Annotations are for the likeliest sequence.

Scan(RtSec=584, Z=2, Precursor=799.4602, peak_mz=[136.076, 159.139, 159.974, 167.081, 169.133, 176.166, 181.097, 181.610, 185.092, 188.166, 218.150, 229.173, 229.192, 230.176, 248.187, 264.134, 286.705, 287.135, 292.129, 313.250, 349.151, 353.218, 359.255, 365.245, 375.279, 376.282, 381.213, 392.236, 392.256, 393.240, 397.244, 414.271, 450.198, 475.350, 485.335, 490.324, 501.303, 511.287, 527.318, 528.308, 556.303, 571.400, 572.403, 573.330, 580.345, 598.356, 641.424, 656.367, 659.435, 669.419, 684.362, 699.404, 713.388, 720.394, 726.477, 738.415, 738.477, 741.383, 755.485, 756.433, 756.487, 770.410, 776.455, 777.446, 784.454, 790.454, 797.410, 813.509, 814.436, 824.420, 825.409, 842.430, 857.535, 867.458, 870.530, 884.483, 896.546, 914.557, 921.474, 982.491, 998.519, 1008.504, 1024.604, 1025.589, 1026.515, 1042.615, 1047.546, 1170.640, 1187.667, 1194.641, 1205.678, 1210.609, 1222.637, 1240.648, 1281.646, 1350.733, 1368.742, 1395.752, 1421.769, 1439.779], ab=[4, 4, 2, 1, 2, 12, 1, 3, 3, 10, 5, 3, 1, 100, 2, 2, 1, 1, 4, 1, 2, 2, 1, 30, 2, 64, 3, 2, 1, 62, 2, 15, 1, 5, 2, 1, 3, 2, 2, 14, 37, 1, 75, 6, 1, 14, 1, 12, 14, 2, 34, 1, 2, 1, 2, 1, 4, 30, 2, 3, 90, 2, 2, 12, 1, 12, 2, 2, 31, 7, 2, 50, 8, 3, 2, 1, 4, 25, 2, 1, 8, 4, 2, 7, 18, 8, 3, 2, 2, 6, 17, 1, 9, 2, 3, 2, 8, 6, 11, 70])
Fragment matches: {"immonium Y": 136.076, "int PS-H2O": 167.081, "int PS": 185.092, "int YQ-CO": 264.134, "int QGT": 287.135, "int YQ": 292.129, "int YQG": 349.151, "y1-NH3": 359.255, "a1": 365.245, "y1": 376.282, "b1": 393.240, "int YQGT": 450.198, "y2": 475.350, "a2": 528.308, "b2": 556.303, "y3": 572.403, "y4-H2O": 641.424, "a3": 656.367, "y4": 659.435, "b3": 684.362, "a4": 713.388, "y5-H2O": 738.477, "b4": 741.383, "y5": 756.487, "precursor-H2O²⁺": 790.454, "a5": 814.436, "b5-H2O": 824.420, "b5-NH3": 825.409, "b5": 842.430, "y6": 857.535, "y7-H2O": 896.546, "y7": 914.557, "b6-H2O": 921.474, "a7": 998.519, "b7-H2O": 1008.504, "y8-H2O": 1024.604, "y8-NH3": 1025.589, "b7": 1026.515, "y8": 1042.615, "y9-H2O": 1187.667, "a9": 1194.641, "y9": 1205.678, "b9": 1222.637}
Top candidate: [TMT6plex]-YYQGTPSPVK[TMT6plex]
How sure: secure, 99%
Elemental formula: C69[13C]8H118N14[15N]2O20
Error: +8.8 ppm
Explained intensity: 67%
Cleavages seen: 9 of 9
From protein: Isocitrate dehydrogenase [NADP] (icd, P08200)
Location: 133-142
Protein's organism: Escherichia coli
Observed mass: 1596.906 Da
Residues the ladder does not order: none

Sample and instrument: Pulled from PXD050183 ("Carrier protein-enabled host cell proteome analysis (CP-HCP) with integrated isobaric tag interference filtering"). Source species: Escherichia coli. Digestion protease: trypsin. Data were collected with HCD fragmentation on Orbitrap Fusion.